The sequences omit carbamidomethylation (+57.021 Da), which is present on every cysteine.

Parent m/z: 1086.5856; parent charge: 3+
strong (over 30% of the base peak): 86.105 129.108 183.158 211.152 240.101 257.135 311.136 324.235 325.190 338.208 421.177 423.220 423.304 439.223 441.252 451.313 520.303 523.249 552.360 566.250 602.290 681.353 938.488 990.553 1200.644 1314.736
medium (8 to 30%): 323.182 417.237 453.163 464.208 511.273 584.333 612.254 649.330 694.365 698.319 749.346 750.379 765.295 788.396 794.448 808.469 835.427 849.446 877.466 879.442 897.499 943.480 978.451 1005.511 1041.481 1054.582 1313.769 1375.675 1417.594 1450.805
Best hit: (pyro)-QILIQEALGSNNPIVYAHLPIILDETSGKK (fairly confident)
Modified residues: cyclisation to pyroglutamate on the N-terminus
Precursor mass error: -11.0 ppm
Explained intensity: 21%
Bonds covered: 9 of 29
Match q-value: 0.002
From protein: Glutamate--tRNA ligase (gltX, A0ABD4B4C4)
Measured neutral mass: 3256.735 Da
Order not shown by the fragments: Q1-L3, I4-N11, N12-A17, P20-I21, L23-D24, T26-K30
Annotation:
1200.64 y11
338.21 b3
520.30 y5
439.22 y8^2
325.19 y6^2
990.55 y9
1450.81 y13
649.33 y6
877.47 y8
1313.77 y12
1054.58 y19^2

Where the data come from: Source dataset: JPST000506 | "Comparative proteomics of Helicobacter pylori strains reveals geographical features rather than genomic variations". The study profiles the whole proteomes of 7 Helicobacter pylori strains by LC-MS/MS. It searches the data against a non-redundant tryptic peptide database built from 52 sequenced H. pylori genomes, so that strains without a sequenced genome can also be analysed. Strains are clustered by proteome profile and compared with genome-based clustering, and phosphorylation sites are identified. Sample details: organism: Helicobacter pylori. Protease: trypsin.